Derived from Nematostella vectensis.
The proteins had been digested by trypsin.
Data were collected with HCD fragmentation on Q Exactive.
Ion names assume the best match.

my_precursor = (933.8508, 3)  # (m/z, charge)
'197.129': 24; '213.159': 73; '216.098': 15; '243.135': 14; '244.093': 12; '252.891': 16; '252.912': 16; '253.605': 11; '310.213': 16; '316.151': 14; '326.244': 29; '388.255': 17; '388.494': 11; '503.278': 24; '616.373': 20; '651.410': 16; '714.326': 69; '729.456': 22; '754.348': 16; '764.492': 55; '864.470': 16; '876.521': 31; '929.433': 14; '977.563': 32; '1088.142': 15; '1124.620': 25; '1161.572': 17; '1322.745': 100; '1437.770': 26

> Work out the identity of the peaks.
197.129 (int PV) | 213.159 (b2) | 243.135 (y5-H2O++) | 244.093 (int DAG) | 310.213 (int PVL) | 316.151 (int SLD) | 326.244 (b3) | 388.255 (y4) | 503.278 (y5) | 616.373 (y6) | 651.410 (b6) | 729.456 (y7) | 764.492 (b7) | 876.521 (y8) | 977.563 (y9) | 1124.620 (y10) | 1322.745 (y12) | 1437.770 (y13)

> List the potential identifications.
VLLEPVLPDVSSLDPTFTFILDAGLK (99%)

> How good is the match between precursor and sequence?
Compared with the calculated m/z (933.8525), the error amounts to -1.8 ppm.

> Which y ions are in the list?
y4, y5, y6, y7, y8, y9, y10, y12 and y13.